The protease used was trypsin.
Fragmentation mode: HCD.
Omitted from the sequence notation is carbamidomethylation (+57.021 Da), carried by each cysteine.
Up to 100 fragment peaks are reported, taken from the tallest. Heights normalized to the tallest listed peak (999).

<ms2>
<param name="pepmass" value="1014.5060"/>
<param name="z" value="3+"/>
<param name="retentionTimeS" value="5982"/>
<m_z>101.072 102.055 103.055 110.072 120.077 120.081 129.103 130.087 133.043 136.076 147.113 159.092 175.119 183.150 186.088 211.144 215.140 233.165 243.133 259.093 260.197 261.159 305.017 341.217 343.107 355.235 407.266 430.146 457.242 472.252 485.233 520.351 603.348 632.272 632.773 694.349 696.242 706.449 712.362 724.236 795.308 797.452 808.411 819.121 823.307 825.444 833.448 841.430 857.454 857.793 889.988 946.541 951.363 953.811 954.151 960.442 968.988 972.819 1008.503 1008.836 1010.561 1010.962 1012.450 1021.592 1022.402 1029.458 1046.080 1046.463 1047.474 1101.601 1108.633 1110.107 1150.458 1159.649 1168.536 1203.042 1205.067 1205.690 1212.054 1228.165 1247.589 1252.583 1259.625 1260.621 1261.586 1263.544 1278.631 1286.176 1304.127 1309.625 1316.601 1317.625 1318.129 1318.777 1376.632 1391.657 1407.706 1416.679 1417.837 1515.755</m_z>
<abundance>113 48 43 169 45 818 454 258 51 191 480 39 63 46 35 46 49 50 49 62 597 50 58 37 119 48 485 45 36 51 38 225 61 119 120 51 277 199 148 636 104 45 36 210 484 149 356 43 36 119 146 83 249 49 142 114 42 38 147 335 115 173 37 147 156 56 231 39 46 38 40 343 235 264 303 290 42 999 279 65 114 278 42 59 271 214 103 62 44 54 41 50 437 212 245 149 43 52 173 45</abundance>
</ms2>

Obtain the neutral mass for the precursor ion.
Result 3040.496 Da; calc: (m/z − 1.00728) × 3.

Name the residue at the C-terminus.
Residue: lysine (K).

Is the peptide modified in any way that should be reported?
Yes, the peptide bears cyclisation to pyroglutamate on the N-terminus.

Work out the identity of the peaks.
{"imm(Q)": 101.072, "imm(E)": 102.055, "imm(H)": 110.072, "imm(F)": 120.081, "y1-H2O": 129.103, "y1-NH3": 130.087, "imm(C(cam))": 133.043, "y1": 147.113, "int(LP-CO)": 183.150, "int(LP)": 211.144, "int(LF-CO)": 233.165, "y2": 260.197, "int(LF)": 261.159, "b3": 343.107, "int(QIL)": 355.235, "y3": 407.266, "y4": 520.351, "b11++": 632.272, "b11++ 13C": 632.773, "a6": 696.242, "y6": 706.449, "b6": 724.236, "a7": 795.308, "b7": 823.307, "y14++": 833.448, "y15++": 889.988, "y16++": 946.541, "b8": 951.363, "y24+++": 953.811, "y24+++ 13C": 954.151, "prec-H2O+++": 1008.503, "prec-NH3+++": 1008.836, "y17++": 1010.561, "b17++": 1010.962, "y9": 1021.592, "b9": 1022.402, "y18++": 1046.080, "y19-NH3++": 1101.601, "y19++": 1110.107, "b10": 1150.458, "y20++": 1159.649, "b20++": 1168.536, "b21-H2O++": 1203.042, "b21++": 1212.054, "y21++": 1228.165, "b22-H2O++": 1252.583, "b22++": 1261.586, "b11": 1263.544, "b23-NH3++": 1309.625, "b23++": 1318.129, "b12": 1376.632, "b24++": 1391.657}

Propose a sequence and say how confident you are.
{"[Gln->pyro-Glu]-QACEDHVQAQILPFREDSLDSVLFLK": "99%"}